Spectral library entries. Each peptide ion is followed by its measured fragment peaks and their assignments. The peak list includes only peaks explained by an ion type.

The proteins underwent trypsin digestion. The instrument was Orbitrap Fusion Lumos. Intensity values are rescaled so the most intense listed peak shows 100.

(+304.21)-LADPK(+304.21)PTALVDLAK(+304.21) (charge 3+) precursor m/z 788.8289
305.214 21 tag ion
390.304 6 a1
418.297 22 b1
451.321 45 y1
489.337 9 b2
522.357 17 y2
567.365 26 b5 2+
604.362 100 b3
635.440 22 y3
701.930 17 b8 2+
750.465 24 y4
758.475 17 b9 2+
808.007 10 b10 2+
849.537 18 y5
865.521 31 b11 2+
881.059 64 y11 2+
929.573 33 y12-H2O 2+
962.620 8 y6
1033.655 7 y7
1231.756 29 y9
Assignment confidence: near certain, 99%

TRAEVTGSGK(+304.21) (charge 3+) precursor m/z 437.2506
117.066 8 int GS-CO
145.061 7 int GS
159.077 6 int TG
226.163 8 y1 2+
229.621 4 b4 2+
241.130 7 b2-NH3
254.674 6 y2 2+
258.156 8 b2
305.215 11 tag ion
317.695 16 y4-H2O 2+
320.677 4 b6-H2O 2+
329.681 4 b6 2+
430.241 17 a4
441.211 4 b4-NH3
451.320 39 y1
458.236 100 b4
508.341 71 y2
529.307 16 a5
557.304 40 b5
577.363 4 y3-H2O
595.375 7 y3
630.356 11 a6
634.383 10 y4-H2O
640.343 12 b6-H2O
652.395 16 y4
658.354 7 b6
687.377 9 a7
715.374 19 b7
735.433 3 y5-H2O
Assignment confidence: near certain, 99%